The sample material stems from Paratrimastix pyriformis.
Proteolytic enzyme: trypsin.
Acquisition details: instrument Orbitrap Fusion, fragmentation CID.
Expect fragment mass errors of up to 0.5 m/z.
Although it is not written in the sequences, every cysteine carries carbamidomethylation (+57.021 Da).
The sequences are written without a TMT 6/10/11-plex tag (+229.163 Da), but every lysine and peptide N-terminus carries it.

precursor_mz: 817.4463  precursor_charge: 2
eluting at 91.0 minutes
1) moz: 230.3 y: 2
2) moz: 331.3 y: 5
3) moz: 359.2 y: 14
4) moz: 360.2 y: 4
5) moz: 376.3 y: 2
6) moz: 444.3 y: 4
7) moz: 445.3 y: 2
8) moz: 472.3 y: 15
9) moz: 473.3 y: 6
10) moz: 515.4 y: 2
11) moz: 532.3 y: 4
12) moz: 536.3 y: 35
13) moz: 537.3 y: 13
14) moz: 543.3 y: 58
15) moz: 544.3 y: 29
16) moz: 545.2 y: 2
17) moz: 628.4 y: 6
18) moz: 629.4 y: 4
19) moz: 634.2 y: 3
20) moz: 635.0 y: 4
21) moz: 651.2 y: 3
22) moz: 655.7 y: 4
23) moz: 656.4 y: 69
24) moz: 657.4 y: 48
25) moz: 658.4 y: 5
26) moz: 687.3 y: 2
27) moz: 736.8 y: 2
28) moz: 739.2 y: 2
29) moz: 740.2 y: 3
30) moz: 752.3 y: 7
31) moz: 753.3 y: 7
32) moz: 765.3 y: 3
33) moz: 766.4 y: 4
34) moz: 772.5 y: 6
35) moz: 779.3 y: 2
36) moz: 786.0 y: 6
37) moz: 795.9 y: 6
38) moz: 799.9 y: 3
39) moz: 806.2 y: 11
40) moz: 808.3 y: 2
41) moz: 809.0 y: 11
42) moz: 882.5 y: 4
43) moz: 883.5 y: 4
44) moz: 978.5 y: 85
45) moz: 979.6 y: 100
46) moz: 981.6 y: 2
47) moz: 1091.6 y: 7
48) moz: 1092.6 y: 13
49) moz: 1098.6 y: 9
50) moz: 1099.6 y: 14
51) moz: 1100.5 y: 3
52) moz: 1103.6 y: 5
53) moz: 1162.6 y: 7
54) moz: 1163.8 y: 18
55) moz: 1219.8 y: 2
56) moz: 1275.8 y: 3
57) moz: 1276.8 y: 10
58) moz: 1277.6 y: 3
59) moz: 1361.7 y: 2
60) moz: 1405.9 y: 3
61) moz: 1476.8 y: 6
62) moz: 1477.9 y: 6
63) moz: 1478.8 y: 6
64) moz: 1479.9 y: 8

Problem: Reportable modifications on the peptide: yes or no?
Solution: No reportable modification.

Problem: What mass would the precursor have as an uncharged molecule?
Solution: A neutral mass of 1632.878 Da follows from (m/z − 1.00728) × 2.

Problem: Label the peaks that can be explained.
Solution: 376.3 (y1+ +K), 536.3 (y2+ +C), 651.2 (y3+ +D), 752.3 (y4+ +T), 978.5 (y6+ +PE), 1091.6 (y7+ +I), 1162.6 (y8+ +A), 1275.8 (y9+ +I), 359.2 (b1+ +E), 472.3 (b2+ +I), 543.3 (b3+ +A), 656.4 (b4+ +I), 753.3 (b5+ +P), 882.5 (b6+ +E), 1098.6 (b8+ +TD), 634.2 (y3-NH3+), 331.3 (a1+), 444.3 (a2+), 515.4 (a3+), 628.4 (a4+), 360.2 (b1+ 13C), 473.3 (b2+ 13C), 537.3 (y2+ 13C)

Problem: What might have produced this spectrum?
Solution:
1. EIAIPETDCK (99%)

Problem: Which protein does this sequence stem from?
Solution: IFT27 (PAPYR_485, A0ABQ8UVR8), residues 172 to 181.